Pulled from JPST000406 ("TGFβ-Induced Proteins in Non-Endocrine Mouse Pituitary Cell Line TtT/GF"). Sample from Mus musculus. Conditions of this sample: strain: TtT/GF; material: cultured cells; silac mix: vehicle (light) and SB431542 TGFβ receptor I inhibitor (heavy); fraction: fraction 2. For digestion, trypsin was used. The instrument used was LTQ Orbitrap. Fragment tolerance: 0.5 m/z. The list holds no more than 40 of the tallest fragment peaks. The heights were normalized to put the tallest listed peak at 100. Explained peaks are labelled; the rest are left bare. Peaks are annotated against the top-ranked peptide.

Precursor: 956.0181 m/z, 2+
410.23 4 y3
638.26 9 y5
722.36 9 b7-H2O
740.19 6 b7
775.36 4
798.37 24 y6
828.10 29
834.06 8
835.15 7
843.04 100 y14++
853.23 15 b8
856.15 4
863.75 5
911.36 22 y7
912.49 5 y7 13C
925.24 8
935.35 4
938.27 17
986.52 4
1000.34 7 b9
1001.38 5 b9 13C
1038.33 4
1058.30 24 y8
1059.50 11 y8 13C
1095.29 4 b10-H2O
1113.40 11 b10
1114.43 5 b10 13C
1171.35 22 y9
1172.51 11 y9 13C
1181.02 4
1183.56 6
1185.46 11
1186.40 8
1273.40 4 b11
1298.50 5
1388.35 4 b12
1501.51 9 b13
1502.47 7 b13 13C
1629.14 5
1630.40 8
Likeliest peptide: ILPESSILFLC[Carbamidomethyl]DLQEK[Label:13C(6)] - high
PTMs: carbamidomethylation on C11 and a heavy SILAC label on K16
Molecular formula: C80[13C]6H141N19O27S
Share of listed intensity explained: 69%
Cleavages seen: 8 of 15
Measured neutral mass: 1910.022 Da